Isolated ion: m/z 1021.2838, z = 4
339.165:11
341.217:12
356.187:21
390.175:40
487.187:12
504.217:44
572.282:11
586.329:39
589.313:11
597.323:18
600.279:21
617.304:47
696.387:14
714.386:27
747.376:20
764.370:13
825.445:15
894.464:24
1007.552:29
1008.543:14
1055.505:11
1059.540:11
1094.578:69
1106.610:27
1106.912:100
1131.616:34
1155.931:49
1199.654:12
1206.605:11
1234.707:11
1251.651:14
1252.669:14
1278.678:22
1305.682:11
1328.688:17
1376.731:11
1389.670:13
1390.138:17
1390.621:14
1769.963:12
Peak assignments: 894.464 is y9, 1007.552 is y10 +L, 1106.610 is y11 +V, 1234.707 is y12 +K, 1094.578 is y21(2+), 1251.651 is y24(2+) +SNI, 1376.731 is y26(2+) +HL, 1106.912 is y32(3+), 1155.931 is y33(3+) +F, 390.175 is b3 +NFQ, 504.217 is b4 +N, 617.304 is b5 +I, 764.370 is b6 +F, 487.187 is b4-17, 600.279 is b5-17
Peptide call: NFQNIFPPSATLHLSNIPPSVSEEDLKVLFSSNGGVVK
Estimated probability: 90%
Elemental formula: C185H289N47O57
Explained intensity: 56%
Cleavages seen: 11 of 37
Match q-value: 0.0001
Protein: Polypyrimidine tract-binding protein 1 (PTBP1, P26599)
Location: 471-508
Precursor neutral mass: 4081.106 Da

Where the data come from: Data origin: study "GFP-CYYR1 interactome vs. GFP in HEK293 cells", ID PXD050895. Taxonomy: Homo sapiens. The protease used was trypsin. Spectra were recorded on Q Exactive HF-X using HCD fragmentation.